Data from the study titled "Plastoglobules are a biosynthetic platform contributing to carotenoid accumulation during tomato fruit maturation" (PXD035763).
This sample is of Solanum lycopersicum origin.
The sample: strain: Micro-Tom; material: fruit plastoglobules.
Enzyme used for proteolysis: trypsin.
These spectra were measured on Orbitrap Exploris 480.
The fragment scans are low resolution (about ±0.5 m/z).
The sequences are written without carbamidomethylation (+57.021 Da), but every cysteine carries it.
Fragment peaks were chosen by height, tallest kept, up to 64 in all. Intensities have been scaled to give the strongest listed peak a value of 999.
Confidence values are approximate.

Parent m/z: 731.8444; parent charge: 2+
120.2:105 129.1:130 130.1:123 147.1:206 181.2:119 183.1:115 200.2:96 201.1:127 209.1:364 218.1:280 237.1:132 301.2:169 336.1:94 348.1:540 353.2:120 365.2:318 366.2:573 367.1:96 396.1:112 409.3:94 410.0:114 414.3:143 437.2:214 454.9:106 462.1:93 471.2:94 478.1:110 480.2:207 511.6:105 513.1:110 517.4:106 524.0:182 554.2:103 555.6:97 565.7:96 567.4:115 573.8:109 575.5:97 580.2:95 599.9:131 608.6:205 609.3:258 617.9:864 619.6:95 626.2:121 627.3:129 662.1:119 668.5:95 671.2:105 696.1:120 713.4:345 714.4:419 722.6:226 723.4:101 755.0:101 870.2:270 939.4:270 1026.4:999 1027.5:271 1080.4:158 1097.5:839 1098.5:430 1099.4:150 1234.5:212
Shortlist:
- EVHASGSSVEDFAK (confidence 0.99)
Mods: none
Chemical formula: C62H95N17O24
Intensity explained: 50%
Source protein: 11-beta-hydroxysteroid dehydrogenase-like 5 (A0A3Q7HRU7)
Position in protein: 269-282
Taxon: Solanum lycopersicum
Order taken from the database: E1-V2, G6-V9
Identified fragments: y1-H2O at 129.1; y1 at 147.1; a2 or y2-NH3 at 201.1; y2 at 218.1; b3-H2O at 348.1; y3 at 365.2; b3 at 366.2; b3 M+1 at 367.1; a4 at 409.3; b4 at 437.2; y4 at 480.2; y5 at 609.3; y12²⁺ at 617.9; y9 at 939.4; y10 at 1026.4; y10 M+1 at 1027.5; b11-H2O or y11-NH3 at 1080.4; y11 at 1097.5; y12 at 1234.5